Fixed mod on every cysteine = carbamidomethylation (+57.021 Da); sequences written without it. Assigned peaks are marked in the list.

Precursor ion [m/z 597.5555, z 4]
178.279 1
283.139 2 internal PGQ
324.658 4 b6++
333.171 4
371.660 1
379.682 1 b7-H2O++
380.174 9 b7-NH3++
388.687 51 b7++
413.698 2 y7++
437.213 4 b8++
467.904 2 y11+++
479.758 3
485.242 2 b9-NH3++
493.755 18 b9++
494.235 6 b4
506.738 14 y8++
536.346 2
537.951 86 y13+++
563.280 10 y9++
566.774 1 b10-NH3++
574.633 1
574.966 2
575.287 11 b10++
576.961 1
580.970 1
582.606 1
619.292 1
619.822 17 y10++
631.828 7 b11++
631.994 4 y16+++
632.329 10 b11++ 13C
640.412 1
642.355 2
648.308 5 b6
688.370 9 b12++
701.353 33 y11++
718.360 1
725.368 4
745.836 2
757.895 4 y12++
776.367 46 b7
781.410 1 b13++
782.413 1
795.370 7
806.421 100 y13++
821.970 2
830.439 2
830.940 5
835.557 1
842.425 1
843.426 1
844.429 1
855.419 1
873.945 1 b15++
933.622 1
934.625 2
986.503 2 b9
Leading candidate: LHQDPGQPLYILWNAHSQNR
Confidence: 99%
PTMs: none | Formula: C107H159N33O30 | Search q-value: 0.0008 | From protein: DENN domain containing 4A (Dennd4a, E9Q8V6) | Residues: 1724-1743 | Organism: Mus musculus | Observed mass: 2386.193 Da | Residues whose order the peaks leave open: L1-D4, P5-G6, N14-A15, H16-R20

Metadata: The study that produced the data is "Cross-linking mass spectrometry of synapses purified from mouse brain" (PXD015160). This one is from Mus musculus. For digestion, trypsin was used. Note that the data were acquired on LTQ Orbitrap with CID fragmentation.